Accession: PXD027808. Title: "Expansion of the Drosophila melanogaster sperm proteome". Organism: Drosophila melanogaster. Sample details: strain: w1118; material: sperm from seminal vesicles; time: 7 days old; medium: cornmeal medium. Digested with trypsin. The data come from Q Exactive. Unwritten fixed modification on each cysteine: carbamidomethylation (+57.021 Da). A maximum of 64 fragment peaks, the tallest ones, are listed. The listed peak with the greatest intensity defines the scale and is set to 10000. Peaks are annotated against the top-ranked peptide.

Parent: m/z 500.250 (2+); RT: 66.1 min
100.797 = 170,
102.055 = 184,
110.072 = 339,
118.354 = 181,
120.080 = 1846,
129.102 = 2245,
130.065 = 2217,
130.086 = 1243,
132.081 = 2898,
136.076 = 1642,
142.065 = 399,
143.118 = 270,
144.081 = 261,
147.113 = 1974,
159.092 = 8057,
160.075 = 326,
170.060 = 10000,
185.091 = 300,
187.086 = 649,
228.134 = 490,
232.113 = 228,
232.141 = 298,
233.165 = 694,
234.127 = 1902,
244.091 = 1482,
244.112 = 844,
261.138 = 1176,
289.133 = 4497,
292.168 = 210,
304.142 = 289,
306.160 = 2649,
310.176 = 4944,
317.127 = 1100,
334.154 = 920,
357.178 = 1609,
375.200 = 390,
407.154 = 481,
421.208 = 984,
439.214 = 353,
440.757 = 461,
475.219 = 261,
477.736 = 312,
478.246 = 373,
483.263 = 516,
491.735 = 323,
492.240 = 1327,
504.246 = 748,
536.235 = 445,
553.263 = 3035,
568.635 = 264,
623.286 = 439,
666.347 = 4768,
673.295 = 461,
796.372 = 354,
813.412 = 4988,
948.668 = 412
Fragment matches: 102.055 = imm(E), 120.080 = imm(F), 129.102 = y1-18, 130.086 = y1-17, 136.076 = imm(Y), 147.113 = y1, 159.092 = imm(W), 228.134 = internal LN, 244.091 = internal NE, 292.168 = y2-18, 306.160 = a2, 310.176 = y2, 334.154 = b2, 357.178 = internal LNE, 375.200 = internal FLN, 407.154 = internal NEY, 421.208 = y3-18, 439.214 = y3, 491.735 = prec-17^2, 504.246 = internal FLNE, 536.235 = y4-17, 553.263 = y4, 666.347 = y5, 673.295 = b5-17, 813.412 = y6
Proposed sequence: WFLNEYK
Probability correct: 99%
Other contenders: none close
Mods: none; Molecular formula: C50H66N10O12; Theoretical neutral mass: 998.4862 Da; Share of listed intensity explained: 58%; Cleavages seen: 6 of 6; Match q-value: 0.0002; From protein: Male fertility factor kl5 (kl-5, Q5LJN5); Protein positions: 2472-2478; Protein's organism: Drosophila melanogaster; Measured neutral mass: 998.485 Da; Order not shown by the fragments: none